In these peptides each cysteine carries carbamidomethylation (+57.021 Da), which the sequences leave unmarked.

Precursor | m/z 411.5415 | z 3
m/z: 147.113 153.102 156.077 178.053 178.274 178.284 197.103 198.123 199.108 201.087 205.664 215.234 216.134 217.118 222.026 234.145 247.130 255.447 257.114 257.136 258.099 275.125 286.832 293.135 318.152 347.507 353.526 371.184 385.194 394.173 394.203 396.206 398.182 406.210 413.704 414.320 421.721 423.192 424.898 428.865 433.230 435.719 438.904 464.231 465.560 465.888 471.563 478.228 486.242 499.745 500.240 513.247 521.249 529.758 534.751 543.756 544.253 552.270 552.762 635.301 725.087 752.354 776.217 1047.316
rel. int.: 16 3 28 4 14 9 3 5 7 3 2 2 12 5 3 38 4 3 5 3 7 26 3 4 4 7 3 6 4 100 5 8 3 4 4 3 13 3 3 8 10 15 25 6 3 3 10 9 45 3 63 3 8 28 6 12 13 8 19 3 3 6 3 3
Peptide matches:
1. (carb)-GRGQRGNTESK: 0.70
Neutral mass: 1231.603 Da
Ions assigned: 500.240 = b9++ | 234.145 = y2 | 147.113 = y1 | 435.719 = b8++ | 544.253 = b10++ isotope | 216.134 = y2-H2O | 543.756 = b10++ | 396.206 = y7++ | 464.231 = y4 | 534.751 = b10-H2O++ | 752.354 = b7-NH3 | 217.118 = y2-NH3 | 385.194 = b7++ | 318.152 = y6++ | 635.301 = y6 | 257.136 = b2

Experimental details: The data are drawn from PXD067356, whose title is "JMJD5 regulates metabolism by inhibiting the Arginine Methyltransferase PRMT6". Organisms in this study: Homo sapiens and Mus musculus. Experimental condition: genotype: JMJD5 catalytically dead mutant. The protease here was trypsin. Instrument: Orbitrap Fusion Lumos (fragmentation by HCD).